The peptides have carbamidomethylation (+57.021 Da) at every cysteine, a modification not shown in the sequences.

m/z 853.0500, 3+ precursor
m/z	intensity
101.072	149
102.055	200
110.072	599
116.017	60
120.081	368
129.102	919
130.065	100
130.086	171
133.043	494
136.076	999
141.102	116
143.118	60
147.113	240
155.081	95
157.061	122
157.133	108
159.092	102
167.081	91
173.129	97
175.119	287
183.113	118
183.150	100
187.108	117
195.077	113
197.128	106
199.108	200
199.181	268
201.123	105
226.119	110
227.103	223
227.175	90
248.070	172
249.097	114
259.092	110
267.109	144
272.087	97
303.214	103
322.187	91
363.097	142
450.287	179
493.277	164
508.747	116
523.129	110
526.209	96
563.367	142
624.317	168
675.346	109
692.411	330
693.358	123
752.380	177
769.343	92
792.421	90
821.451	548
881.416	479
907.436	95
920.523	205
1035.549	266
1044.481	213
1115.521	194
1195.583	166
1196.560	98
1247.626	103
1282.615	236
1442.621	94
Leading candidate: LIEHMQEYACSCDVEEIFRK
Est. probability: 90%
Molecular formula: C109H169N29O36S3
Explained intensity: 72%
Cleavages seen: 17 of 19
Protein match: Caspase-1 (CASP1, P29466)
Species: Homo sapiens
Measured neutral mass: 2556.128 Da
Stretches of unproven order: E3-H4
Peak annotations:
mz,ion
147.113,y_1 +K
303.214,y_2 +R
450.287,y_3 +F
563.367,y_4 +I
692.411,y_5 +E
821.451,y_6 +E
920.523,y_7 +V
1035.549,y_8 +D
1195.583,y_9 +C
1282.615,y_10 +S
227.175,b_2 +LI
493.277,b_4 +EH
624.317,b_5 +M
752.380,b_6 +Q
881.416,b_7 +E
1044.481,b_8 +Y
1115.521,b_9 +A
129.102,y_1-H2O
130.086,y_1-NH3
199.181,a_2
248.070,internal CS
249.097,internal EH-H2O
259.092,internal EE
267.109,internal EH
363.097,internal SCD
523.129,internal CSCD
526.209,internal EHMQ
101.072,imm(Q)
102.055,imm(E)
110.072,imm(H)
120.081,imm(F)
133.043,imm(C(cam))
136.076,imm(Y)

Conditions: Organism of origin: Homo sapiens. Conditions of this sample: material: peripheral blood mononuclear cells; treatment: inflammatory stimulation; extract: cytoplasmic protein fraction; method: Q Exactive, shotgun LC-MS/MS. Digestion was done with trypsin. Fragmentation method: HCD.